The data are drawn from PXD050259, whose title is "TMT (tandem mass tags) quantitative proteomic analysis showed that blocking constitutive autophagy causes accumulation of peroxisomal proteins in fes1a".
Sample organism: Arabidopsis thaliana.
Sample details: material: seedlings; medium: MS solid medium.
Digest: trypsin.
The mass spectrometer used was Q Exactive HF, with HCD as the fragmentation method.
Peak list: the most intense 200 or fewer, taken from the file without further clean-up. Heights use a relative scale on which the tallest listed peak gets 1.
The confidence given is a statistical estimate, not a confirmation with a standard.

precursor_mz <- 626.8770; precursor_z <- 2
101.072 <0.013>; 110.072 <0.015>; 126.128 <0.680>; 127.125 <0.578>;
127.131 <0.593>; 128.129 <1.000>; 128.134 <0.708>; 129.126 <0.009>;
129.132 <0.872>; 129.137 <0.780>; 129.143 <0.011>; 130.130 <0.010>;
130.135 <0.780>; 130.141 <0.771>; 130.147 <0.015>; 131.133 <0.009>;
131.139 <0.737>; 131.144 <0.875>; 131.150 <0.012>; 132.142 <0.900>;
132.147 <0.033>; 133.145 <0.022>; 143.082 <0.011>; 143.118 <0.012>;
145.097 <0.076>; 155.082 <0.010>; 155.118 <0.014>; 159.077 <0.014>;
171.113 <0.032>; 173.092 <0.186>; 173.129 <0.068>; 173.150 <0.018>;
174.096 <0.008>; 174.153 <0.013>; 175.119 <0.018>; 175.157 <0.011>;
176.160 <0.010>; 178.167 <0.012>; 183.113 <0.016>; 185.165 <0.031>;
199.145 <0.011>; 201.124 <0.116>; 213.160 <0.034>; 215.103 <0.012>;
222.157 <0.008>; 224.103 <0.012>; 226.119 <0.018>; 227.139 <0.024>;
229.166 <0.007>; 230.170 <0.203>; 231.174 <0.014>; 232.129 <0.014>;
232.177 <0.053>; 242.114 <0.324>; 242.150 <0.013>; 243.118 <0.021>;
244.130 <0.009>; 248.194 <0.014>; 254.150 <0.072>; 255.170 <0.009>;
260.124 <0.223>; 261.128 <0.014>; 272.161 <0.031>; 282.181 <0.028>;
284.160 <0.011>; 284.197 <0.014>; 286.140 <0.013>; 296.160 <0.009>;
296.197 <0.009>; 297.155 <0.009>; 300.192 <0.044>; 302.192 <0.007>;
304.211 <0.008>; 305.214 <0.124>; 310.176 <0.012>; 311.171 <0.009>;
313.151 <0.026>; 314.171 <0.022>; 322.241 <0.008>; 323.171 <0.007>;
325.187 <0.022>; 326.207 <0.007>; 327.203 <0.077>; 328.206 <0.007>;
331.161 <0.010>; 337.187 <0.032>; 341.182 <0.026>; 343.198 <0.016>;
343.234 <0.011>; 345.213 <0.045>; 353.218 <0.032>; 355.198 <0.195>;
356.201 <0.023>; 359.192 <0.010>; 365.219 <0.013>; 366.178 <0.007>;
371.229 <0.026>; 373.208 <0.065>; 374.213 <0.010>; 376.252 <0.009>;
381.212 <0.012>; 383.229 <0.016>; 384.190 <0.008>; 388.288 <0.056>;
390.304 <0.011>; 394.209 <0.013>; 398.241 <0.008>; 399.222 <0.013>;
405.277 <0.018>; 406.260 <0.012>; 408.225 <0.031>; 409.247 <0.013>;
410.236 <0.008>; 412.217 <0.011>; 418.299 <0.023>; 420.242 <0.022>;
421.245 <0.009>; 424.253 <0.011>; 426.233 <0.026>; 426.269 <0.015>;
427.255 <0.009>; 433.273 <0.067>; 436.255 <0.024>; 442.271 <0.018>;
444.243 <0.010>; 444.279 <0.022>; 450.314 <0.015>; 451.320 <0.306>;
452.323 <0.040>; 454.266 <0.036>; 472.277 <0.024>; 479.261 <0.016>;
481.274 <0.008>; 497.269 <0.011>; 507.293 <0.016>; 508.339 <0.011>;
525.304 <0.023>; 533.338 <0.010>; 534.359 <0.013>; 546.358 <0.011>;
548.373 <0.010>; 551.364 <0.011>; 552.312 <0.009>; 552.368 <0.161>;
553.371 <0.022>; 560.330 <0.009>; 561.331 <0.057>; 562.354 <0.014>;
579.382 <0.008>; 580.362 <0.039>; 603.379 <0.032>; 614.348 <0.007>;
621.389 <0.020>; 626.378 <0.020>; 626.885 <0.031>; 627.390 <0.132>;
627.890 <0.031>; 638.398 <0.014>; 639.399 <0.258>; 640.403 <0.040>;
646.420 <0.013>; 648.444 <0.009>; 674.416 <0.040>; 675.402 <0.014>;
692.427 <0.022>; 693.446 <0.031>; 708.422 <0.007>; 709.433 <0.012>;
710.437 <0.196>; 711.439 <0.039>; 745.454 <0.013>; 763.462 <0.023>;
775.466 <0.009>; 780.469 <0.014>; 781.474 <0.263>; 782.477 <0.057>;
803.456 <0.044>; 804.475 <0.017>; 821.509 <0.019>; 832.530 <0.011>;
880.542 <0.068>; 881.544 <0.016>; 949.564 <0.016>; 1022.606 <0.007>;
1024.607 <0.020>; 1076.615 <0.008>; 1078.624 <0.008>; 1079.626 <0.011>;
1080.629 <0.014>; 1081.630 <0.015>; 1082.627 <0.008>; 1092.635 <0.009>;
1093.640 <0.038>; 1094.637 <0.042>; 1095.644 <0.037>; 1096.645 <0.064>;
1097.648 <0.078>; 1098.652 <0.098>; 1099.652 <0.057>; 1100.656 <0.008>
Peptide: TASLVAASTK[TMTpro] (confidence 99%)
PTMs: a TMTpro tag on K10 | Monoisotopic mass: 1251.7359 Da | Mass error: +2.8 ppm | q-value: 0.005 | Neutral mass: 1251.739 Da | Order taken from the database: T1-A2
Peak assignments: 128.129 tag reporter | 132.142 tag reporter | 131.144 tag reporter | 129.132 tag reporter | 129.137 tag reporter | 130.135 tag reporter | 130.141 tag reporter | 131.139 tag reporter | 128.134 tag reporter | 126.128 tag reporter | 127.131 tag reporter | 127.125 tag reporter | 242.114 b3-H2O | 451.320 y1 | 781.474 y5 | 639.399 y3 | 260.124 b3 | 710.437 y4 | 355.198 b4-H2O | 173.092 b2 | 552.368 y2 | 305.214 cleaved tag | 201.124 SL internal | 145.097 a2 | 254.150 ASL-H2O internal | 173.129 SL-CO internal | 880.542 y6 | 373.208 b4 | 782.477 y5 isotope | 345.213 a4 | 300.192 SLV internal | 640.403 y3 isotope | 452.323 y1 isotope | 711.439 y4 isotope | 454.266 b5-H2O | 213.160 LV internal | 132.147 tag reporter | 171.113 VA internal | 185.165 LV-CO internal | 272.161 ASL internal | 282.181 SLV-H2O internal | 371.229 ASLV internal | 472.277 b5 | 763.462 y5-H2O | 356.201 b4-H2O isotope | 525.304 b6-H2O | 692.427 y4-H2O | 133.145 tag reporter | 553.371 y2 isotope | 444.279 a5 | 243.118 b3-H2O isotope | 621.389 y3-H2O | 881.544 y6 isotope | 183.113 SL-H2O internal | 130.147 tag reporter | 159.077 AS internal | 284.197 LVA internal | 232.129 a3 | 261.128 b3 isotope | 534.359 y2-H2O | 242.150 VAA internal | 143.118 VA-CO internal | 131.150 tag reporter | 143.082 AA internal | 129.143 tag reporter | 155.082 b2-H2O | 130.130 tag reporter | 331.161 AAST internal | 374.213 b4 isotope | 131.133 tag reporter | 129.126 tag reporter | 174.096 b2 isotope | 614.348 b7